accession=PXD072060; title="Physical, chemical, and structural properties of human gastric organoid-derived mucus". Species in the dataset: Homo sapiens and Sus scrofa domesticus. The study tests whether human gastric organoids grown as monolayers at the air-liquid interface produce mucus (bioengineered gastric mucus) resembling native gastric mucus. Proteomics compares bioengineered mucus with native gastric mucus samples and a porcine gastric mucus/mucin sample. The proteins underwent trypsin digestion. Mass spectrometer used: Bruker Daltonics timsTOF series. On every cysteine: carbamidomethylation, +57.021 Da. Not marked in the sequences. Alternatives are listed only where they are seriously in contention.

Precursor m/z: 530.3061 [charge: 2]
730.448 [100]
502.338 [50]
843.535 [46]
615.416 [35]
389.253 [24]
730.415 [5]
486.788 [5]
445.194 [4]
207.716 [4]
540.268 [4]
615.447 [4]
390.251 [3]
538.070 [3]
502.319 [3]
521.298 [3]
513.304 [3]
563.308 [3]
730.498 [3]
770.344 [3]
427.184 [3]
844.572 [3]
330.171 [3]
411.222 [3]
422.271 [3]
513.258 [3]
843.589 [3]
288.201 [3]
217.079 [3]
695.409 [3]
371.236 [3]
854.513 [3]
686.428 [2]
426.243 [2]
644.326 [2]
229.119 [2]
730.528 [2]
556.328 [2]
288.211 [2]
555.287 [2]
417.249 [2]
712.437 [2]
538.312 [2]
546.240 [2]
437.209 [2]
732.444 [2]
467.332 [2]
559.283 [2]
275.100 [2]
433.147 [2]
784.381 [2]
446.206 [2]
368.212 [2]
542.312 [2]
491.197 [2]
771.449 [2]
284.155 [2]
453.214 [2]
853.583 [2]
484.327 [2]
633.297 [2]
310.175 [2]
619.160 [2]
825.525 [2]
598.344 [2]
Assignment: SEIDLLTIR
Estimated confidence: 99%
Other candidates: n/a
PTMs: none
Formula: C46H82N12O16
Theoretical neutral mass: 1058.5972 Da
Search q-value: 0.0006
Explained peaks: 217.079 b2, 229.119 internal ID, 288.201 y2, 330.171 b3, 371.236 y3-H2O, 389.253 y3, 422.271 y7++, 427.184 b4-H2O, 445.194 b4, 484.327 y4-H2O, 486.788 y8++, 502.338 y4, 521.298 precursor-H2O++, 540.268 b5-H2O, 615.416 y5, 712.437 y6-H2O, 730.448 y6, 825.525 y7-H2O, 843.535 y7